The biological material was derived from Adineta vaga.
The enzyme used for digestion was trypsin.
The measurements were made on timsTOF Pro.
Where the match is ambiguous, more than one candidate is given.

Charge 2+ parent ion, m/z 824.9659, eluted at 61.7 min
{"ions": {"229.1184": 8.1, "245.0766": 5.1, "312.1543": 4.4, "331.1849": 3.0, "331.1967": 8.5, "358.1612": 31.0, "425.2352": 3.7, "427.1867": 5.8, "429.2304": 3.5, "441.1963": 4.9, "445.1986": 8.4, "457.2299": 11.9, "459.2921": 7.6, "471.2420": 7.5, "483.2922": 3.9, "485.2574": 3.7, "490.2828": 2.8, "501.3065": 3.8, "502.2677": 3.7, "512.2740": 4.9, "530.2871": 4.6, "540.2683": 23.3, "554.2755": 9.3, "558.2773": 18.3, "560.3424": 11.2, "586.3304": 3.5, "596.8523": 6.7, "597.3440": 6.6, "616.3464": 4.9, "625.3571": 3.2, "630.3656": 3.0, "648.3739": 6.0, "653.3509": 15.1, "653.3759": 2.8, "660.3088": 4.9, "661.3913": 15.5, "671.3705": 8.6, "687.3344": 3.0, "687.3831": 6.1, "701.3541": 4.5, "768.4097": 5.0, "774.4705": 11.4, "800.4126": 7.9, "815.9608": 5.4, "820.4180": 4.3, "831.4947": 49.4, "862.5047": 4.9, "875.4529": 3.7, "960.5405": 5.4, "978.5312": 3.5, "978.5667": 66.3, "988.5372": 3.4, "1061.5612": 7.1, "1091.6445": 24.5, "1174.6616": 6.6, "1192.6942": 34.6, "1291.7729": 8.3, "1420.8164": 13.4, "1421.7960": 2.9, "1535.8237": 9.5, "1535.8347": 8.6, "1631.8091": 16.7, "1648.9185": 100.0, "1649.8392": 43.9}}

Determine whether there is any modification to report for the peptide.
No modification to report.

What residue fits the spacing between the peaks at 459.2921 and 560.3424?
With a residue mass of 101.0477, threonine (T) matches the gap of 101.0503.

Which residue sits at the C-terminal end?
That is lysine (K).

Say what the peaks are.
331.20 (y3+), 459.29 (y4+), 560.34 (y5+), 661.39 (y6+), 774.47 (y7+), 831.49 (y8+), 978.57 (y9+), 1091.64 (y10+), 1192.69 (y11+), 596.85 (y11++), 1291.77 (y12+), 1420.82 (y13+), 1535.83 (y14+), 768.41 (y14++), 229.12 (b2+), 358.16 (b3+), 457.23 (b4+), 558.28 (b5+), 671.37 (b6+), 875.45 (b8+), 988.54 (b9+), 960.54 (y9-H2O+), 540.27 (b5-H2O+), 653.35 (b6-H2O+), 800.41 (b7-H2O+), 815.96 (p-H2O++), 1648.92 (p+), 245.08 (int DE)

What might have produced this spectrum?
LDEVTIFGLTTKPSK, probability 0.99

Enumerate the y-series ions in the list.
y3, y4, y5, y6, y7, y8, y9, y10, y11, y12, y13 and y14.

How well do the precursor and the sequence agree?
Error in ppm: +5.4 (calculated m/z 824.9614).

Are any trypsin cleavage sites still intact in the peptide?
No missed sites.